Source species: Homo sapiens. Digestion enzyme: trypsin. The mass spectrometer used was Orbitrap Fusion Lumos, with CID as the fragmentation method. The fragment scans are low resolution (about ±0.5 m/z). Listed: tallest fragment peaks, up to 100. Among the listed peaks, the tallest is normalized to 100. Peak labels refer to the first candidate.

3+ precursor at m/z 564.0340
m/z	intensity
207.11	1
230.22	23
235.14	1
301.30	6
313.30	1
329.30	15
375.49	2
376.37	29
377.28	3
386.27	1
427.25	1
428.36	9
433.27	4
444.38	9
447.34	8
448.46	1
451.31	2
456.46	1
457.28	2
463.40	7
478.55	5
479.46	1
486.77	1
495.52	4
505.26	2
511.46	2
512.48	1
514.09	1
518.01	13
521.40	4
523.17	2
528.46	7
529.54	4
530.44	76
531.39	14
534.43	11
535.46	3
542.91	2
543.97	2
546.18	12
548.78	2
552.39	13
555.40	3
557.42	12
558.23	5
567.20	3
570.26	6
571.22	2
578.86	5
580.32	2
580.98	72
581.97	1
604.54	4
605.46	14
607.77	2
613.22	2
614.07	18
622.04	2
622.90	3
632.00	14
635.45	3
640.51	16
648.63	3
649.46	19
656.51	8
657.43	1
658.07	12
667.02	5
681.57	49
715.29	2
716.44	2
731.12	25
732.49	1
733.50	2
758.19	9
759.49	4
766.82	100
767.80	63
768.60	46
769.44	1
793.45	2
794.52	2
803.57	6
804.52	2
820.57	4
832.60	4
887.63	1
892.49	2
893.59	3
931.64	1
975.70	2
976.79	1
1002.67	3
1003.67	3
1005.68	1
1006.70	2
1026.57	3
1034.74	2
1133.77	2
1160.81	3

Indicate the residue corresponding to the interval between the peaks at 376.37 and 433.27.
The interval measures 56.90 and matches glycine (G), residue mass 57.02.

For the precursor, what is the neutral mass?
1689.080 Da; that is (m/z − 1.00728) times 3.

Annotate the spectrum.
- 301.30: a1
- 329.30: b1
- 376.37: y1
- 377.28: y1+i
- 428.36: b2
- 433.27: y2
- 444.38: y4²⁺
- 518.01: y5²⁺
- 530.44: y3
- 531.39: y3+i
- 557.42: b3
- 558.23: b3+i
- 580.98: b6²⁺
- 632.00: y7²⁺
- 656.51: b4
- 657.43: b4+i
- 658.07: b8²⁺
- 681.57: y8²⁺
- 803.57: b5
- 804.52: b5+i
- 1034.74: y5
- 1160.81: b6

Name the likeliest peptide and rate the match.
(+229.16)-VVEVFK(+229.16)PGK(+229.16)
Estimated confidence: 0.99

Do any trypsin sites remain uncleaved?
No missed cleavages.

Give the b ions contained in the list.
b1, b2, b3, b4, b5, b6 and b8.

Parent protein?
S-adenosylmethionine decarboxylase proenzyme (AMD1, P17707), residues 271 to 279.

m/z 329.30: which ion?
m/z 329.30 is b1: the first residue (V), charge 1+.